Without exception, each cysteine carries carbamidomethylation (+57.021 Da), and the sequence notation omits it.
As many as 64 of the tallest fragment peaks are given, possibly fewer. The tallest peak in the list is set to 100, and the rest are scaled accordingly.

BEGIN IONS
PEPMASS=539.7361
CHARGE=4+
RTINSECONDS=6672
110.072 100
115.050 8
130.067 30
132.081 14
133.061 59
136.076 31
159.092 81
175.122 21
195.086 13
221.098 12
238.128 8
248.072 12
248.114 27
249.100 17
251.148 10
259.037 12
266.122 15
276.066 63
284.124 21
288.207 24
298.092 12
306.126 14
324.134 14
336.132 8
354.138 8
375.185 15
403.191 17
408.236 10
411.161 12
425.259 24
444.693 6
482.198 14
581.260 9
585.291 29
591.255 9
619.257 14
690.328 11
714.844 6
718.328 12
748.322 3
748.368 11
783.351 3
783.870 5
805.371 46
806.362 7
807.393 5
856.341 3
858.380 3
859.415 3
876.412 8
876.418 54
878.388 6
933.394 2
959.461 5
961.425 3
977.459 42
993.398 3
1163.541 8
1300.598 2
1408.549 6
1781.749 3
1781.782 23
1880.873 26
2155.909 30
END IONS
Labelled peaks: 175.122 y1 +R | 288.207 y2 +L | 425.259 y3 +H | 585.291 y4 +C | 748.368 y5 +Y | 805.371 y6 +G | 403.191 y6(2+) | 876.412 y7 +A | 977.459 y8 +T | 1163.541 y9 +W | 1300.598 y10 +H | 714.844 y12(2+) +GA | 783.351 y13(2+) +H | 1781.782 y15 +SE | 1880.873 y16 +V | 276.066 b2 +N[+0.9840]C | 856.341 b8 | 993.398 b9 +H | 1408.549 b13 | 408.236 y3-NH3 | 959.461 y8-H2O | 259.037 b2-NH3 | 248.072 a2 | 2155.909 precursor | 195.086 HG internal | 251.148 HL internal | 266.122 HGA internal | 336.132 SEH-H2O internal | 354.138 SEH internal | 411.161 SEHG internal | 110.072 Imm-H | 136.076 Imm-Y | 159.092 Imm-W
Match: N[+0.9840]CVSEHGAHWTAGYCHLR [99%]
Mods: deamidation on N1 | Molecular formula: C91H130N30O28S2 | Calculated mass: 2154.9112 Da | Mass error: +1.9 ppm | Share of listed intensity explained: 63% | Bonds covered: 14 of 17 | Residues whose order the peaks leave open: N1-C2, S4-E5, G7-A8

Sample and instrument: Sample conditions: organism: Hordeum vulgare; material: seed embryo; extract: phosphopeptide enrichment (HAMMOC). Proteins were subjected to digestion with trypsin. The instrument was TripleTOF 5600.